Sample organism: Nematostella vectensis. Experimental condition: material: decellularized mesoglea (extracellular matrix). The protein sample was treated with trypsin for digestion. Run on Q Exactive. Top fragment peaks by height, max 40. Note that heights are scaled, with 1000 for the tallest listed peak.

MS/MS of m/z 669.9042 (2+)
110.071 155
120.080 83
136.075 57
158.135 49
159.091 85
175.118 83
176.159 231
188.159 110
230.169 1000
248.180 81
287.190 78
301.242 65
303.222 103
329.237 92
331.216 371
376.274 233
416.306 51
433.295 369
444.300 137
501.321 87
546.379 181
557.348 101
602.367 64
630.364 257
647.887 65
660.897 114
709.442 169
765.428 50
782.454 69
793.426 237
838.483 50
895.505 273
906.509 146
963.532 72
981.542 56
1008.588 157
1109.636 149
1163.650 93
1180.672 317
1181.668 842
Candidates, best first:
- (+229.16)-TIGEYIGK(+229.16) (firm, 99%)
Modifications: a TMT 6/10/11-plex tag on the N-terminus and a TMT 6/10/11-plex tag on K8 | Molecular formula: C56[13C]8H105N11[15N]2O17 | Calculated mass: 1337.7960 Da | Mass error: -1.6 ppm | Matched intensity: 60% | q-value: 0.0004 | Precursor neutral mass: 1337.794 Da | Residues the ladder does not order: none
Identified fragments: 230.169 whole tag; 331.216 b1; 433.295 y2; 895.505 y6; 630.364 b4; 793.426 b5; 376.274 y1; 546.379 y3; 709.442 y4; 1008.588 y7; 906.509 b6; 444.300 b2; 660.897 p-H2O^2+; 303.222 a1; 501.321 b3; 963.532 b7; 602.367 a4; 136.075 imm. Y; 416.306 a2; 838.483 y5; 765.428 a5